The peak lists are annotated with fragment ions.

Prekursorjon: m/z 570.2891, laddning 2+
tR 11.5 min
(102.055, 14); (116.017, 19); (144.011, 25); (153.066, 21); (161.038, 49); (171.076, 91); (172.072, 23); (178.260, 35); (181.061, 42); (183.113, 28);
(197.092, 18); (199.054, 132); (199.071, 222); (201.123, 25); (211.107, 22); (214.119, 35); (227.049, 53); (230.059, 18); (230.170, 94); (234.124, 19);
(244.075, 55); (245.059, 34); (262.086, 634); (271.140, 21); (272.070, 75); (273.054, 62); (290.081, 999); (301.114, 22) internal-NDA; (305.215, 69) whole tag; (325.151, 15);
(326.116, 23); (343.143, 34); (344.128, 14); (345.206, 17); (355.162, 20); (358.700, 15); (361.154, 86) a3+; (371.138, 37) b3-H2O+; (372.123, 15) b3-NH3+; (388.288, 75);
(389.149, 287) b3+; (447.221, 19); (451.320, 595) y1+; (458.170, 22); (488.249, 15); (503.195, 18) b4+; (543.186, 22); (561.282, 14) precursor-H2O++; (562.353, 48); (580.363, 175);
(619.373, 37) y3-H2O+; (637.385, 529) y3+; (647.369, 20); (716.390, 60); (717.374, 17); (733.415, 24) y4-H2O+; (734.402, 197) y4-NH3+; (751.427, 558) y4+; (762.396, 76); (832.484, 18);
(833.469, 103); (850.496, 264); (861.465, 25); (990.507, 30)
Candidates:
#1 [Acetyl]-MNTNDAK[TMTpro]	0.85
Modified residues: acetylation on the N-terminus and a TMTpro tag on K7
Chemical formula: C40[13C]7H79N11[15N]2O17S
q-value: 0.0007
Protein: Adenylate kinase isoenzyme 5 (Ak5, Q920P5)
Species: Mus musculus
Observed mass: 1138.564 Da

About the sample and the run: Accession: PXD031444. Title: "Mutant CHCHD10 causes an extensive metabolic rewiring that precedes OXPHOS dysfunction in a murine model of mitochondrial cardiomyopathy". The sample was taken from Mus musculus. Recorded for this sample: material: heart. Digestion protease: trypsin. For these measurements the instrument was Orbitrap Fusion Lumos and fragmentation was done by HCD.